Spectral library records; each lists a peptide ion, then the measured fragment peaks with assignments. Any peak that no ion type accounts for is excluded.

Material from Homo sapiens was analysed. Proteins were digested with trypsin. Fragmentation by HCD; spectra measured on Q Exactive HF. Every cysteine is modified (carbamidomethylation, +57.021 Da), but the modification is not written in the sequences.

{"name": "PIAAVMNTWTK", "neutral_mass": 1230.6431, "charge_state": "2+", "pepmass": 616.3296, "mz": [104.053, 129.102, 130.086, 147.113, 159.092, 183.149, 211.144, 242.150, 248.161, 282.181, 353.218, 434.238, 649.328, 780.372, 879.433, 950.476, 1021.511, 1134.592], "intensity": [20, 34, 14, 28, 17, 100, 34, 6, 7, 22, 10, 8, 8, 13, 8, 15, 52, 9], "assignment": ["immonium M", "y1-H2O", "y1-NH3", "y1", "immonium W", "a2", "b2", "int(AAV)", "y2", "b3", "b4", "y3", "y5", "y6", "y7", "y8", "y9", "y10"]}
Est. probability: 99%

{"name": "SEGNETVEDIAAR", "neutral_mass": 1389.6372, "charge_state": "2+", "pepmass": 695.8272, "mz": [102.055, 172.072, 173.129, 175.119, 189.087, 201.123, 217.082, 244.092, 246.157, 274.102, 301.113, 317.193, 371.120, 388.147, 430.276, 517.188, 545.304, 674.346, 773.414, 874.463, 985.496, 1003.506, 1117.546, 1157.544, 1174.569], "intensity": [11, 19, 8, 39, 72, 9, 64, 9, 13, 15, 13, 33, 11, 12, 39, 12, 35, 87, 68, 100, 14, 39, 11, 12, 45], "assignment": ["immonium E", "int(GN)", "int(TV-CO)", "y1", "a2", "int(TV)", "b2", "int(NE)", "y2", "b3", "int(EGN)", "y3", "b4-NH3", "b4", "y4", "b5", "y5", "y6", "y7", "y8", "y9-H2O", "y9", "y10", "y11-NH3", "y11"]}
Est. probability: 99%